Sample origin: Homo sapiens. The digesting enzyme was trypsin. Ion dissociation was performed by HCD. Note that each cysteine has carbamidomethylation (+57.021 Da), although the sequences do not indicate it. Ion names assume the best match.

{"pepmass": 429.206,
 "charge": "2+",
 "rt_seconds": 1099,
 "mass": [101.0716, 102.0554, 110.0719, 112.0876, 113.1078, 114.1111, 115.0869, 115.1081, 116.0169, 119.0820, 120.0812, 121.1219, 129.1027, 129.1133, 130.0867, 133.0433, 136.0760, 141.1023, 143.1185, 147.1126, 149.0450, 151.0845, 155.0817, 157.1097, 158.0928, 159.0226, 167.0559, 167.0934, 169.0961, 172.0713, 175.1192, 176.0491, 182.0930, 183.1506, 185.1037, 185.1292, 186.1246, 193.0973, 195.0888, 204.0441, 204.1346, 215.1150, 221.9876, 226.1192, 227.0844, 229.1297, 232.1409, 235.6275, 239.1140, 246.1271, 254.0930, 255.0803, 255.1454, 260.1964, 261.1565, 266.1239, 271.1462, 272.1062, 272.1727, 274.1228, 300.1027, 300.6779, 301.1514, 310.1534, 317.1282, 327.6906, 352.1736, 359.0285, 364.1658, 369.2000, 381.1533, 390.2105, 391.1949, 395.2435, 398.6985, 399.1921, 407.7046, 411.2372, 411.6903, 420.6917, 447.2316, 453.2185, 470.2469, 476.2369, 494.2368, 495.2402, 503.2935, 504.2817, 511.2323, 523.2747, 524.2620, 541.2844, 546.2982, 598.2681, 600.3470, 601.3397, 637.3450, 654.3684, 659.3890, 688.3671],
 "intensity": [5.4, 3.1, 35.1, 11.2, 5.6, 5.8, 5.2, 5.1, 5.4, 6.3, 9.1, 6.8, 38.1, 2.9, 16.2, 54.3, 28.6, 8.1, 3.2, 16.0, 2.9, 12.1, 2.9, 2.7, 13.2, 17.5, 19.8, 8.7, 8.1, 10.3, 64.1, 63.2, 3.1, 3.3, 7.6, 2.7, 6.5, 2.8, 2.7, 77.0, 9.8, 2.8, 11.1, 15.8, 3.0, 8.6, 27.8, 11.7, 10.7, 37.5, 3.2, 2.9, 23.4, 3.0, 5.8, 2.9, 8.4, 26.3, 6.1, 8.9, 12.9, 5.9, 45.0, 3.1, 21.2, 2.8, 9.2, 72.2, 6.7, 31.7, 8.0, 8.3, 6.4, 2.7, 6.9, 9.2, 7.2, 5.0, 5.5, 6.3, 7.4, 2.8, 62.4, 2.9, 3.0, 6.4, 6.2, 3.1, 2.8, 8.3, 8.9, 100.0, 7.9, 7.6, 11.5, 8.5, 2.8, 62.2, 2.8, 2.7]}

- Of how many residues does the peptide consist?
  The peptide is 7 residues long.

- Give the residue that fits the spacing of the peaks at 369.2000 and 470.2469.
  Gap 101.0469: threonine (T), residue mass 101.0477.

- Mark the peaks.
  175.1192 -> y1 +R; 232.1409 -> y2 +G; 369.2000 -> y3 +H; 470.2469 -> y4 +T; 235.6275 -> y4²⁺; 541.2844 -> y5 +A; 271.1462 -> y5²⁺; 654.3684 -> y6 +L; 327.6906 -> y6²⁺; 204.0441 -> b1 +(+43.01)-C; 317.1282 -> b2 +L; 157.1097 -> y1-H2O; 158.0928 -> y1-NH3; 215.1150 -> y2-NH3; 352.1736 -> y3-NH3; 453.2185 -> y4-NH3; 523.2747 -> y5-H2O; 524.2620 -> y5-NH3; 637.3450 -> y6-NH3; 176.0491 -> a1; 420.6917 -> p-NH3²⁺; 167.0934 -> int HG-CO; 185.1292 -> int LA; 195.0888 -> int HG; 239.1140 -> int TH; 310.1534 -> int ATH; 110.0719 -> imm H; 112.0876 -> imm R-NH3; 129.1133 -> imm R; 133.0433 -> imm C(cam)

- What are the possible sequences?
  1. (+43.01)-CLATHGR | 0.99